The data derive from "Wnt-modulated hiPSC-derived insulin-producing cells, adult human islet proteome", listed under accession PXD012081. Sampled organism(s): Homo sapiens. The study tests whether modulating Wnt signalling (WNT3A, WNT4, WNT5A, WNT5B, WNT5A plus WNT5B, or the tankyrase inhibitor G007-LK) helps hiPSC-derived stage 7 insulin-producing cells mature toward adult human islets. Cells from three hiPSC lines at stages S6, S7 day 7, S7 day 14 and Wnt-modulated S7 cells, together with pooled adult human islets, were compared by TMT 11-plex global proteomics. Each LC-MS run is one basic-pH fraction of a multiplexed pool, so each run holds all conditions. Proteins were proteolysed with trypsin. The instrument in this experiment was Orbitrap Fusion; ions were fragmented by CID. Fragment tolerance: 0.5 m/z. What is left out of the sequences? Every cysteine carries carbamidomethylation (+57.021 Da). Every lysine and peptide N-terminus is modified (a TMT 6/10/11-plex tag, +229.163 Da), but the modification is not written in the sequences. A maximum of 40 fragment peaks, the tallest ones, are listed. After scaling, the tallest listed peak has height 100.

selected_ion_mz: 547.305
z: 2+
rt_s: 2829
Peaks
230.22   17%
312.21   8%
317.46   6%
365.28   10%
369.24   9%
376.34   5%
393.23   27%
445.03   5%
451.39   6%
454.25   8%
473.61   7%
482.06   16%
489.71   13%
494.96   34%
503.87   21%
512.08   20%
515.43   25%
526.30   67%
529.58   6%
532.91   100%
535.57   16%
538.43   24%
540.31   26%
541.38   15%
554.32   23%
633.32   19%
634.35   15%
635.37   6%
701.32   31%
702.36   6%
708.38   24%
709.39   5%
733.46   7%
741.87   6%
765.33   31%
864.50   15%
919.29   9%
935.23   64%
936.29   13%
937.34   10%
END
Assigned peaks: {"554.32": "y6", "701.32": "y7 +F", "393.23": "b1 +Y", "540.31": "b2 +F", "708.38": "b4 +PA", "765.33": "b5 +G", "312.21": "y3-NH3", "369.24": "y4-NH3", "365.28": "a1", "538.43": "prec-H2O++", "702.36": "y7 13C", "709.39": "b4 13C"}
Sequence: YFPAGPGR
Certainty: 99%
Other candidates: n/a
Modified residues: only the fixed ones
Elemental formula: C49[13C]4H77N12[15N]O12
Monoisotopic mass: 1092.5919 Da
Explained intensity: 29%
Backbone bonds with an ion: 4 of 7
Protein's organism: Homo sapiens
Measured neutral mass: 1092.595 Da
Stretches of unproven order: P3-A4, P6-R8